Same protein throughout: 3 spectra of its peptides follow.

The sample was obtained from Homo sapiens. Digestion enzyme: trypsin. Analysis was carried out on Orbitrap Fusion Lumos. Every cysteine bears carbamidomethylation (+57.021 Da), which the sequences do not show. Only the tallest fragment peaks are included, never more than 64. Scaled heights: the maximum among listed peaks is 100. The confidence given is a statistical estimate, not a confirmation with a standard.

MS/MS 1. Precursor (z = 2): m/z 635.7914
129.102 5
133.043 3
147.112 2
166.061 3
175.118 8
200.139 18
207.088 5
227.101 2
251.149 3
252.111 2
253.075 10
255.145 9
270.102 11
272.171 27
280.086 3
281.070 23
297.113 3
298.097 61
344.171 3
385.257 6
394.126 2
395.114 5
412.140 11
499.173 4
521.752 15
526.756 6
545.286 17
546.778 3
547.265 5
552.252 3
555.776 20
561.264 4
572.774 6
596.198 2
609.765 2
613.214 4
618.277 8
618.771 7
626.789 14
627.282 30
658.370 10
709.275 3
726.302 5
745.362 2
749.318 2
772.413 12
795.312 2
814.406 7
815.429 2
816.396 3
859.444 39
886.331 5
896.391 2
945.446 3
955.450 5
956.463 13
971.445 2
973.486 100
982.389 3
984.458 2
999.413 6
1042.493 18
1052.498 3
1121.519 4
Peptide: CHNSNICIPR, probability 99%
Assignments: 973.486 y_8, 298.097 b_2, 859.444 y_7, 627.282 precursor-NH3++, 272.171 y_2, 555.776 y_9++, 545.286 y_4, 626.789 precursor-H2O++, 956.463 y_8-NH3, 772.413 y_6, 412.140 b_3, 270.102 a_2, 658.370 y_5, 255.145 y_2-NH3, 175.118 y_1, 385.257 y_3, 999.413 b_8, 886.331 b_7, 395.114 b_3-NH3, 547.265 y_9-NH3++, 726.302 b_6, 499.173 b_4, 613.214 b_5, 133.043 a_1, 709.275 b_6-NH3, 982.389 b_8-NH3, 280.086 b_2-H2O, 394.126 b_3-H2O, 252.111 int HN

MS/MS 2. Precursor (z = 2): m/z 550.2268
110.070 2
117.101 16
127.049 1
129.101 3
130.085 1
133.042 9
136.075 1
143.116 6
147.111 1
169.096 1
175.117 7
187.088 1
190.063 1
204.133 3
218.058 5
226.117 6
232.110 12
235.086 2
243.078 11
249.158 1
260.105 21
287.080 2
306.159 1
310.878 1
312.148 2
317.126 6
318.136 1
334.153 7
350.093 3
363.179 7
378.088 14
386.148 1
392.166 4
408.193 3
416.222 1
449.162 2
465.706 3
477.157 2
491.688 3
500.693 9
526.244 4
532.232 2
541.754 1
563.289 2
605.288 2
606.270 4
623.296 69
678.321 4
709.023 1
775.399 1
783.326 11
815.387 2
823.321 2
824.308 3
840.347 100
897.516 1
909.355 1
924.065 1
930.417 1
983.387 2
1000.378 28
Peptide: VCGCPYGMR, probability 99%
Assignments: 840.347 y_7, 623.296 y_5, 1000.378 y_8, 260.105 b_2, 378.088 int CGC, 232.110 a_2, 783.326 y_6, 500.693 y_8++, 133.042 imm C(cam), 363.179 y_3, 175.117 y_1, 317.126 b_3, 218.058 int CG, 606.270 y_5-NH3, 392.166 y_6++, 526.244 y_4, 823.321 y_7-NH3, 477.157 b_4, 449.162 a_4, 312.148 y_5++, 136.075 imm Y, 190.063 int CG-CO, 306.159 y_2

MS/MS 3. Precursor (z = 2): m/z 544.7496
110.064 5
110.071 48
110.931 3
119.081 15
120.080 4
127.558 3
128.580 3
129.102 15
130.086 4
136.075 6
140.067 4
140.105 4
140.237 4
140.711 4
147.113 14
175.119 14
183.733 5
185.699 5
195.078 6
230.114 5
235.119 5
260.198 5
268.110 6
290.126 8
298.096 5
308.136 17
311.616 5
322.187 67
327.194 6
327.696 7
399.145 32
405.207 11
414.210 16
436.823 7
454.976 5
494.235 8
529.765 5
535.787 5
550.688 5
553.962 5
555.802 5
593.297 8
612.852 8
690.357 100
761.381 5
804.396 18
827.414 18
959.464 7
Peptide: TCHPVGDFR, probability 99%
Assignments: 690.357 y_6, 322.187 y_2, 110.071 imm H, 399.145 b_3, 827.414 y_7, 414.210 y_7++, 175.119 y_1, 405.207 y_7-H2O++, 593.297 y_5, 494.235 y_4, 235.119 int HP, 298.096 int CH, 120.080 imm F

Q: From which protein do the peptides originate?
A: Low-density lipoprotein receptor-related protein 2 (LRP2, P98164).